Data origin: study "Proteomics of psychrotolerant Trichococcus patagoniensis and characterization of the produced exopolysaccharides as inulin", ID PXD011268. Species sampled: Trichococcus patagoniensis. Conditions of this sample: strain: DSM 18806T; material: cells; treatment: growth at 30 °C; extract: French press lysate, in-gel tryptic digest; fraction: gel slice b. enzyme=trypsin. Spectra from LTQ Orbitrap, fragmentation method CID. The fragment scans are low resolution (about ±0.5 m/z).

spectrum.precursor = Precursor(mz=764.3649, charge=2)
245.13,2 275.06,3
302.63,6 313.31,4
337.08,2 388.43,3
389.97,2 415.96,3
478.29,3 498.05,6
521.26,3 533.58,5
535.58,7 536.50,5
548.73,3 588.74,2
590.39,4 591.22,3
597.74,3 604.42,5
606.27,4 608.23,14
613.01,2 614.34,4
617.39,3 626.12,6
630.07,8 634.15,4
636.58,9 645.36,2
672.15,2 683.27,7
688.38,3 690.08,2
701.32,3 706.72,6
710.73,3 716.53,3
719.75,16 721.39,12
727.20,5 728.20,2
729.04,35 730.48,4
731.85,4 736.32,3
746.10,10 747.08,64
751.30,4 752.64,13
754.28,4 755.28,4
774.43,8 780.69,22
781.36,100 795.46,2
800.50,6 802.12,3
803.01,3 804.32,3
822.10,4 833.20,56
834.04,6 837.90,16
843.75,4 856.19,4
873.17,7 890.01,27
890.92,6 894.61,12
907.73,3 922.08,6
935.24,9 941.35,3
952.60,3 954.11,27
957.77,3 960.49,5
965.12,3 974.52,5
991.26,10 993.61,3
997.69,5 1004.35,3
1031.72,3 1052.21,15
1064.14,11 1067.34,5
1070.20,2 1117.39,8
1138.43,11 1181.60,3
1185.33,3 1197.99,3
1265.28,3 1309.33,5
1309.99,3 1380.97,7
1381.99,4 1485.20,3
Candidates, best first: {"AM[Oxidation]QEGTIPFFENK": 0.99}
Modifications: oxidation on M2 | Calculated mass: 1526.7075 Da | Intensity explained: 34% | Backbone bonds with an ion: 7 of 12 | Protein: Uncharacterized protein (C8U37_102147, A0A2T5IQE3) | Location: 167-179 | Organism: Trichococcus patagoniensis | Neutral mass: 1526.715 Da | Order taken from the database: M2-Q3, G5-T6, P8-F9, E11-K13
Interpreted peaks: y(3)+ 389.97, b(6)+ 634.15, y(12)-H2O++ 719.75, y(12)++ 729.04, b(7)+ 747.08, y(6)+ 781.36, y(7)+ 894.61, b(9)+ 991.26, y(9)+ 1052.21, b(10)+ 1138.43, y(10)+ 1181.60